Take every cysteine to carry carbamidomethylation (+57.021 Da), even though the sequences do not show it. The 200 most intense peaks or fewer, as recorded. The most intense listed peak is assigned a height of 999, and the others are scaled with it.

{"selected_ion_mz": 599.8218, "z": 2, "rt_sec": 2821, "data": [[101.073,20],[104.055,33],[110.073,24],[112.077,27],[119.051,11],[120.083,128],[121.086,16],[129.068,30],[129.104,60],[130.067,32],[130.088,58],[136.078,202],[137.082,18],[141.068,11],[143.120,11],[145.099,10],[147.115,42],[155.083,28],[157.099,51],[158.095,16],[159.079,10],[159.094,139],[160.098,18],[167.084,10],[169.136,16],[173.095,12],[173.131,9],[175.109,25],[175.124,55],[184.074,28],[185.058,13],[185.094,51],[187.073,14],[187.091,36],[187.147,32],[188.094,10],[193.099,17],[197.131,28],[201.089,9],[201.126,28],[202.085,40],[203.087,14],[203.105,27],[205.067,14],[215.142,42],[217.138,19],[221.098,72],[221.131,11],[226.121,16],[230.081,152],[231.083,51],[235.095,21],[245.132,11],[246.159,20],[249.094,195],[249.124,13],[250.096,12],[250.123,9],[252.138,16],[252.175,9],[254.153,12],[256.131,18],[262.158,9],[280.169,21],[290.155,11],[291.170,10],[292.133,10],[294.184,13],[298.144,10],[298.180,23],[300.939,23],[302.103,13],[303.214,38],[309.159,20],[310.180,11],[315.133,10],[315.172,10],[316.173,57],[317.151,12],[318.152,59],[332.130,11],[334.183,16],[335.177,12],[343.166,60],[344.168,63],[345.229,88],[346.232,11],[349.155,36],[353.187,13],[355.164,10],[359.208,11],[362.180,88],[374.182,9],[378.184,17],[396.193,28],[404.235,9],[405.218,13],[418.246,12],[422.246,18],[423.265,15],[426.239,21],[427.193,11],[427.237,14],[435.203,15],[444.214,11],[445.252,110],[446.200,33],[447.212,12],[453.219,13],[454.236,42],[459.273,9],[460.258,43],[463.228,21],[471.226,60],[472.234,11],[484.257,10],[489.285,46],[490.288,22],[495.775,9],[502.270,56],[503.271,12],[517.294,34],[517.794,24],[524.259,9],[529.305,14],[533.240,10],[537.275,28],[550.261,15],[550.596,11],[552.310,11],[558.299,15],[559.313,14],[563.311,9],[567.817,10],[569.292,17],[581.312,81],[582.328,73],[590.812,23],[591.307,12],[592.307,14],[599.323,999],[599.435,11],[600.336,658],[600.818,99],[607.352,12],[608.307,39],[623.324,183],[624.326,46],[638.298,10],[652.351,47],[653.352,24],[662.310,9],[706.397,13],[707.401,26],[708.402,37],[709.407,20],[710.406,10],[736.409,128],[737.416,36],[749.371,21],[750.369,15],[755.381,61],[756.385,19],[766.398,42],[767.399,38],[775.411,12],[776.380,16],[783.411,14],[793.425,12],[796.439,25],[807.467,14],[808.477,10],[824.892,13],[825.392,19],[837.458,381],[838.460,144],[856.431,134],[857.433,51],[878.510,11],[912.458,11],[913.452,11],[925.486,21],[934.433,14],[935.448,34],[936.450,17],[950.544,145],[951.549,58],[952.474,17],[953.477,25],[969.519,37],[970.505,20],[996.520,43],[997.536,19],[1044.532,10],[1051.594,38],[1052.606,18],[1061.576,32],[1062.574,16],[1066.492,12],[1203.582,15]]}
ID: M[Oxidation]TITIYDVAR
Reliability: 0.99
Chemical formula: C52H87N13O17S | Monoisotopic mass: 1197.6064 Da | Precursor mass error: +18.9 ppm | Share of listed intensity explained: 29% | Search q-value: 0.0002 | Source protein: Catabolite control protein A (ccpA, A0A1D2KYW2) | Protein positions: 1-10 | Taxon: Brochothrix thermosphacta
Peak assignments: immonium M = 104.055 | immonium Y = 136.078 | immonium Y 13C = 137.082 | y1-NH3 = 158.095 | y1 = 175.124 | b2-CH4SO = 185.094 | a2 = 221.098 | y2 = 246.159 | b2 = 249.094 | b2 13C = 250.096 | b3-CH4SO = 298.180 | a3 = 334.183 | b3-H2O = 344.168 | y3 = 345.229 | y3 13C = 346.232 | b3 = 362.180 | y4 = 460.258 | b4 = 463.228 | y9-H2O²⁺ = 517.294 | y9-H2O²⁺ 13C = 517.794 | b5-H2O = 558.299 | prec-CH4SO²⁺ = 567.817 | prec-H2O²⁺ = 590.812 | y5 = 623.324 | y5 13C = 624.326 | y6 = 736.409 | y6 13C = 737.416 | y7 = 837.458 | y7 13C = 838.460 | a8 = 925.486 | y8 = 950.544 | y8 13C = 951.549 | b8 = 953.477 | y9 = 1051.594 | y9 13C = 1052.606
Probable co-eluting peptide: NDITFADQFK (2+), giving y1 = 147.115 | b2 = 230.081 | y2 = 294.184 | b3 = 343.166 | y3 = 422.246 | b4 = 444.214 | y4 = 537.275 | y6 = 755.381 | y7 = 856.431 | y8 = 969.519

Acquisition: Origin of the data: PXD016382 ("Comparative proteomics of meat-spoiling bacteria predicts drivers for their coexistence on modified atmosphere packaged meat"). Sample conditions: material: bacterial cells; medium: meat simulation medium; time: exponential growth phase. Proteins were subjected to digestion with trypsin. Acquisition: HCD on Q Exactive HF-X.